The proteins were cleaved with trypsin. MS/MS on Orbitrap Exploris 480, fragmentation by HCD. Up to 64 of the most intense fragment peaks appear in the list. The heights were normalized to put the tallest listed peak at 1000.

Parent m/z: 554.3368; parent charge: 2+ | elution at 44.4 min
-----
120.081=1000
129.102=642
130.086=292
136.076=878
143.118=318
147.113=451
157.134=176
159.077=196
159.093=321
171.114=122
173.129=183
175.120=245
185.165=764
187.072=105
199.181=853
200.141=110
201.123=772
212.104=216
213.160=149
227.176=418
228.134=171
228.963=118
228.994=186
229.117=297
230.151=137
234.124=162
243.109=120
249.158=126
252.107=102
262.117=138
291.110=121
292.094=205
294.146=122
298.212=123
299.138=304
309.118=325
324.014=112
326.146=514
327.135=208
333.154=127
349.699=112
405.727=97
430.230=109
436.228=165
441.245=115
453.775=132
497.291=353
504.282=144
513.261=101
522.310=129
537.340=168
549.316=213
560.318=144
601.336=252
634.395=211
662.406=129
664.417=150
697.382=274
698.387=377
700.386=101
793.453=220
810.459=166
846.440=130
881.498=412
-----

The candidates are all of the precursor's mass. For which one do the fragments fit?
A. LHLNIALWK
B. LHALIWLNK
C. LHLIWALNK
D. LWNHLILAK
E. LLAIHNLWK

LLAIHNLWK, option E. Per candidate, the matched b and y ions number 2 for A, 2 for B, 1 for C, 1 for D and 10 for E.

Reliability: near certain
Peaks accounted for:
m/z 129.102: y1-H2O
m/z 130.086: y1-NH3
m/z 147.113: y1
m/z 159.093: imm W
m/z 199.181: a2
m/z 227.176: b2
m/z 298.212: b3
m/z 405.727: y6 2+
m/z 436.228: internal AIHN
m/z 441.245: y7 2+
m/z 560.318: y4
m/z 662.406: b6
m/z 697.382: y5
m/z 810.459: y6
m/z 881.498: y7